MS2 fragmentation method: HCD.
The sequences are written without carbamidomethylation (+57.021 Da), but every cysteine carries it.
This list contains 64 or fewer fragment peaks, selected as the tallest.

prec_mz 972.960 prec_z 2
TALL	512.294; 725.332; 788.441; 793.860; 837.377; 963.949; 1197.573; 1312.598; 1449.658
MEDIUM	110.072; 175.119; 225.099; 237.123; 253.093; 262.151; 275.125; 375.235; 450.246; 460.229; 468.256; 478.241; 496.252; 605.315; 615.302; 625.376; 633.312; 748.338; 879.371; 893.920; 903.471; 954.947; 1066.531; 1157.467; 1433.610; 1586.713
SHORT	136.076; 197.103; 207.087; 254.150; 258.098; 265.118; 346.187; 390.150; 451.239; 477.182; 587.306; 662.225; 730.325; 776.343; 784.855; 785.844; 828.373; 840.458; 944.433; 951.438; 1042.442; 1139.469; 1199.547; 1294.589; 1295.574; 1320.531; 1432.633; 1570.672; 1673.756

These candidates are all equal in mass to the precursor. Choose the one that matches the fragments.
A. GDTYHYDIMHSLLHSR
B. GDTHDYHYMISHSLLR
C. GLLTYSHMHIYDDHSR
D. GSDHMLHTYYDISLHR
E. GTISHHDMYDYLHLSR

Choice E, GTISHHDMYDYLHLSR. Matched b and y ions: 7 for A, 4 for B, 3 for C, 10 for D and 27 for E.

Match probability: 99%
Peak identities: [(175.12, "y_1"), (262.15, "y_2"), (375.24, "y_3"), (512.29, "y_4"), (625.38, "y_5"), (788.44, "y_6"), (903.47, "y_7"), (1066.53, "y_8"), (1197.57, "y_9"), (1312.60, "y_10"), (1449.66, "y_11"), (725.33, "y_11²⁺"), (1586.71, "y_12"), (793.86, "y_12²⁺"), (1673.76, "y_13"), (837.38, "y_13²⁺"), (893.92, "y_14²⁺"), (496.25, "b_5"), (633.31, "b_6"), (748.34, "b_7"), (879.37, "b_8"), (1042.44, "b_9"), (1157.47, "b_10"), (1320.53, "b_11"), (1433.61, "b_12"), (1570.67, "b_13"), (785.84, "b_13²⁺"), (1294.59, "y_10-H2O"), (1295.57, "y_10-NH3"), (1432.63, "y_11-NH3"), (784.86, "y_12-H2O²⁺"), (828.37, "y_13-H2O²⁺"), (254.15, "b_3-H2O"), (478.24, "b_5-H2O"), (615.30, "b_6-H2O"), (730.33, "b_7-H2O"), (468.26, "a_5"), (605.32, "a_6"), (963.95, "parent-H2O²⁺"), (197.10, "internal SH-CO"), (207.09, "internal SH-H2O"), (225.10, "internal SH"), (253.09, "internal HD"), (275.13, "internal HH"), (390.15, "internal HHD"), (477.18, "internal SHHD"), (110.07, "Imm-H"), (136.08, "Imm-Y")]